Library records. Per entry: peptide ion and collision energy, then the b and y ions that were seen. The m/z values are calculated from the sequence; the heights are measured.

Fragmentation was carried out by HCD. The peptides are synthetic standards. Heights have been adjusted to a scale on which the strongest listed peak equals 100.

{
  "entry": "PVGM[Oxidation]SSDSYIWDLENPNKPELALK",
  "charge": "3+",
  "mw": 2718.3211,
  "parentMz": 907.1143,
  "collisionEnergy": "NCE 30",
  "data": [[147.11, 95, "y1"], [197.13, 79, "b2"], [254.15, 37, "b3"], [260.20, 47, "y2"], [331.23, 27, "y3"], [401.19, 28, "b4"], [505.31, 38, "y9^2"], [670.41, 85, "y6"], [833.94, 39, "y14^2"], [890.49, 20, "y15^2"], [940.37, 53, "b9"], [1009.60, 100, "y9"], [1053.46, 62, "b10"], [1116.56, 32, "y19^2"], [1123.65, 42, "y10"], [1160.08, 32, "y20^2"], [1252.69, 38, "y11"], [1262.11, 33, "y22^2"], [1354.56, 41, "b12"]]
}

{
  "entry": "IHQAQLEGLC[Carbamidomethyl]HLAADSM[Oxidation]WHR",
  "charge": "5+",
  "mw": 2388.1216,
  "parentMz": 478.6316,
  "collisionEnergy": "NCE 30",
  "data": [[175.12, 48, "y1"], [251.15, 89, "b2"], [289.66, 25, "b5^2"], [312.18, 42, "y2"], [323.15, 7, "y4^2"], [366.67, 47, "y5^2"], [379.21, 70, "b3"], [424.18, 13, "y6^2"], [450.25, 56, "b4"], [467.20, 18, "y11^3"], [495.22, 14, "y8^2"], [498.26, 67, "y3"], [523.91, 59, "y13^3"], [551.76, 12, "y9^2"], [578.30, 100, "b5"], [620.29, 24, "y10^2"], [645.29, 9, "y4"], [691.39, 25, "b6"], [700.30, 26, "y11^2"], [732.32, 9, "y5"], [759.35, 9, "y19^3"], [918.39, 11, "y7"], [989.43, 23, "y8"]]
}

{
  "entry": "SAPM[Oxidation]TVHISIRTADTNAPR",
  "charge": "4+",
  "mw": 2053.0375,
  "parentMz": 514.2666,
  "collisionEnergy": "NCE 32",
  "data": [[159.08, 49, "b2"], [175.12, 11, "y1"], [272.17, 8, "y2"], [343.21, 5, "y3"], [457.25, 4, "y4"], [484.60, 12, "y13^3"], [501.26, 2, "y9^2"], [551.30, 8, "y15^3"], [557.80, 6, "y10^2"], [558.30, 25, "y5"], [600.31, 31, "y16^3"], [601.32, 65, "y11^2"], [605.32, 5, "b11^2"], [627.32, 8, "b18^3"], [632.66, 100, "y17^3"], [657.86, 46, "y12^2"], [673.33, 5, "y6"], [726.39, 43, "y13^2"], [775.92, 13, "y14^2"], [826.45, 52, "y15^2"], [845.41, 3, "y8"], [899.97, 7, "y16^2"]]
}

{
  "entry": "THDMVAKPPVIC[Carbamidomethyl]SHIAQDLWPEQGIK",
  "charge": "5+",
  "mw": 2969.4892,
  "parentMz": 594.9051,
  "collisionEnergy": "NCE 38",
  "data": [[147.11, 10, "y1"], [239.11, 24, "b2"], [260.20, 3, "y2"], [294.15, 2, "b8^3"], [317.22, 4, "y3"], [336.19, 12, "y6^2"], [354.14, 13, "b3"], [440.72, 3, "b8^2"], [445.28, 5, "y4"], [485.18, 8, "b4"], [489.25, 2, "b9^2"], [525.26, 7, "b14^3"], [538.78, 2, "b10^2"], [574.32, 6, "y5"], [584.25, 10, "b5"], [586.63, 2, "b16^3"], [595.32, 100, "b11^2"], [655.29, 7, "b6"], [667.66, 5, "b18^3"], [671.37, 42, "y6"], [783.38, 4, "b7"], [787.38, 4, "b14^2"], [857.45, 3, "y7"], [1000.99, 1, "b18^2"]]
}

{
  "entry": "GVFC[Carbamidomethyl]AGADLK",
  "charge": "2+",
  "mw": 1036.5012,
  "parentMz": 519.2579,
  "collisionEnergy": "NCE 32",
  "data": [[147.11, 14, "y1"], [157.10, 25, "b2"], [260.20, 43, "y2"], [304.17, 8, "b3"], [367.68, 11, "y7^2"], [375.22, 12, "y3"], [441.21, 20, "y8^2"], [446.26, 5, "y4"], [464.20, 1, "b4"], [503.28, 42, "y5"], [535.23, 1, "b5"], [574.32, 100, "y6"], [734.35, 74, "y7"], [881.42, 62, "y8"]]
}

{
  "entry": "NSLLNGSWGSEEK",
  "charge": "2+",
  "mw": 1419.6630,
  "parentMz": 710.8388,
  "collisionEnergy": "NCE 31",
  "data": [[147.11, 9, "y1"], [202.08, 51, "b2"], [276.16, 10, "y2"], [315.17, 100, "b3"], [368.17, 1, "y6^2"], [405.20, 7, "y3"], [428.25, 8, "b4"], [492.23, 13, "y4"], [542.29, 1, "b5"], [549.25, 37, "y5"], [553.76, 2, "y10^2"], [599.31, 1, "b6"], [610.30, 1, "y11^2"], [653.82, 1, "y12^2"], [735.33, 27, "y6"], [822.36, 16, "y7"], [879.38, 50, "y8"], [993.43, 86, "y9"], [1106.51, 60, "y10"], [1219.60, 12, "y11"], [1306.63, 1, "y12"]]
}

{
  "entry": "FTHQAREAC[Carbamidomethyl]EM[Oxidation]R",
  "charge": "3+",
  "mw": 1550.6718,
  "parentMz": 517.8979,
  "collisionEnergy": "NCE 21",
  "data": [[249.12, 23, "b2"], [322.15, 11, "y2"], [371.19, 2, "b6^2"], [386.18, 14, "b3"], [435.71, 5, "b7^2"], [471.23, 8, "b8^2"], [484.21, 5, "y7^2"], [514.24, 7, "b4"], [519.73, 31, "y8^2"], [551.25, 3, "b9^2"], [583.76, 52, "y9^2"], [585.28, 2, "b5"], [611.23, 4, "y4"], [615.77, 19, "b10^2"], [652.29, 100, "y10^2"], [702.81, 15, "y11^2"]]
}

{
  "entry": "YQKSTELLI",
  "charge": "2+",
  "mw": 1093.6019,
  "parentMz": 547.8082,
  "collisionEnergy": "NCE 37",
  "data": [[132.10, 100, "y1"], [245.19, 77, "y2"], [292.13, 68, "b2"], [369.18, 9, "b6^2"], [420.22, 12, "b3"], [425.72, 5, "b7^2"], [507.26, 12, "b4"], [608.30, 8, "b5"], [737.35, 59, "b6"], [803.49, 9, "y7"], [850.43, 56, "b7"], [963.51, 4, "b8"]]
}

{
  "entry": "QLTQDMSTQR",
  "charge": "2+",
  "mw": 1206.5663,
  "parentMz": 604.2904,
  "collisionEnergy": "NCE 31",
  "data": [[175.12, 13, "y1"], [242.15, 17, "b2"], [303.18, 6, "y2"], [343.20, 8, "b3"], [404.23, 12, "y3"], [433.20, 2, "y7^2"], [483.72, 2, "y8^2"], [491.26, 37, "y4"], [586.28, 24, "b5"], [622.30, 59, "y5"], [737.32, 69, "y6"], [865.38, 41, "y7"], [966.43, 100, "y8"], [1079.52, 7, "y9"]]
}

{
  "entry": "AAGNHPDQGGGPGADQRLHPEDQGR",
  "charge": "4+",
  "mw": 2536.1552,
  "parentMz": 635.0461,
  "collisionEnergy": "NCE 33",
  "data": [[143.08, 25, "b2"], [175.12, 45, "y1"], [200.10, 14, "b3"], [351.16, 71, "y6^2"], [360.20, 52, "y3"], [412.55, 12, "y10^3"], [419.69, 7, "y7^2"], [451.20, 44, "b5"], [525.93, 93, "y14^3"], [544.93, 28, "y15^3"], [582.95, 16, "y17^3"], [604.27, 32, "y5"], [618.32, 100, "y10^2"], [625.63, 45, "y18^3"], [675.83, 20, "y11^2"], [688.32, 19, "b21^3"], [696.33, 24, "y20^3"], [701.32, 64, "y6"], [711.35, 24, "y12^2"], [739.86, 68, "y13^2"], [742.01, 16, "y21^3"], [788.38, 56, "y14^2"], [799.03, 32, "y23^3"], [816.90, 17, "y15^2"], [822.71, 17, "y24^3"], [838.38, 19, "y7"], [845.41, 22, "y16^2"], [850.40, 15, "b18^2"], [873.92, 28, "y17^2"], [918.93, 15, "b19^2"], [962.41, 32, "b11"], [1043.99, 25, "y20^2"]]
}

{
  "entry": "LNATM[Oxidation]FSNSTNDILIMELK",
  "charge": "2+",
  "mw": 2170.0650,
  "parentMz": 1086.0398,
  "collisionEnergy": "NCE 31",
  "data": [[147.11, 40, "y1"], [228.13, 87, "b2"], [260.20, 73, "y2"], [299.17, 68, "b3"], [389.24, 44, "y3"], [400.22, 41, "b4"], [520.28, 100, "y4"], [633.36, 51, "y5"], [746.45, 41, "y6"], [1189.65, 31, "y10"], [1276.68, 41, "y11"], [1390.72, 31, "y12"], [1477.76, 49, "y13"], [1624.83, 27, "y14"]]
}

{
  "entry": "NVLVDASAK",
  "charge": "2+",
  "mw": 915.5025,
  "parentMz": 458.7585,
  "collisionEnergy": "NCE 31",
  "data": [[147.11, 7, "y1"], [214.12, 38, "b2"], [218.15, 10, "y2"], [295.66, 1, "y6^2"], [305.18, 18, "y3"], [327.20, 9, "b3"], [352.20, 1, "y7^2"], [376.22, 31, "y4"], [491.25, 32, "y5"], [590.31, 47, "y6"], [703.40, 100, "y7"], [802.47, 2, "y8"]]
}